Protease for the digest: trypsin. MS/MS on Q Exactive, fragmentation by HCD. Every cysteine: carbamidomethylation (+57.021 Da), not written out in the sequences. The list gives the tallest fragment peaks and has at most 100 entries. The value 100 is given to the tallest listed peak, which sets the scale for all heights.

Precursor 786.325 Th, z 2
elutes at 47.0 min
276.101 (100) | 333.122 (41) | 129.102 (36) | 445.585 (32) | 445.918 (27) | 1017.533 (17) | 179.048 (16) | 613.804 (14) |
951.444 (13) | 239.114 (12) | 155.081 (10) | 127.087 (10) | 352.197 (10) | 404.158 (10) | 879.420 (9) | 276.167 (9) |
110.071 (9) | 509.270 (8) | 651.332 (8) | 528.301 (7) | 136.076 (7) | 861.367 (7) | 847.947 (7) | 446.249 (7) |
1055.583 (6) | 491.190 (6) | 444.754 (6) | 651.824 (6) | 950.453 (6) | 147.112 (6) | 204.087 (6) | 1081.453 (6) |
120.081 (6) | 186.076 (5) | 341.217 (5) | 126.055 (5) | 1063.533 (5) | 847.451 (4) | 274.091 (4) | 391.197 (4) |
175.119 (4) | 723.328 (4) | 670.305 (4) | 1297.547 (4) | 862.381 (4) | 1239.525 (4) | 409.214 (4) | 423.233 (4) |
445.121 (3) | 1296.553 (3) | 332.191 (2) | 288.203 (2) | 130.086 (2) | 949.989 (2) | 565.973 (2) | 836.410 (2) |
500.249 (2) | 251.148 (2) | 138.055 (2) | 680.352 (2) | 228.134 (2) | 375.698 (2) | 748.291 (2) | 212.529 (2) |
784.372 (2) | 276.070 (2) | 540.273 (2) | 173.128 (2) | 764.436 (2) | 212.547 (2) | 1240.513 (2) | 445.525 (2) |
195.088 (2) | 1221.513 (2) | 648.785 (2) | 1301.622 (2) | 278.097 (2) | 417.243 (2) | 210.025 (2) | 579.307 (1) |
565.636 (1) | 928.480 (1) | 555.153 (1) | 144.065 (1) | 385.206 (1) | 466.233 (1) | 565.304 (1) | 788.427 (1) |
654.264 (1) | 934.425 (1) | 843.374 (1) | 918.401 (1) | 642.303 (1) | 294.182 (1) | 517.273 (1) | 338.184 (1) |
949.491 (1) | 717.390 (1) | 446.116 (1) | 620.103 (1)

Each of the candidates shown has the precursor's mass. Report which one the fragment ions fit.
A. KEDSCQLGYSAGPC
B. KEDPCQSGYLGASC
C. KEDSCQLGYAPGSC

A, namely KEDSCQLGYSAGPC.

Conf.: near certain, 99%
Ions assigned: 276.101: y2; 333.122: y3; 179.048: y1; 404.158: y4; 136.076: imm Y; 861.367: b7; 491.190: y5; 1081.453: b9; 1297.547: b12 13C; 1239.525: b11; 1296.553: b12; 748.291: b6; 1221.513: b11-H2O; 648.785: b12^2; 654.264: y6; 843.374: b7-H2O; 918.401: b8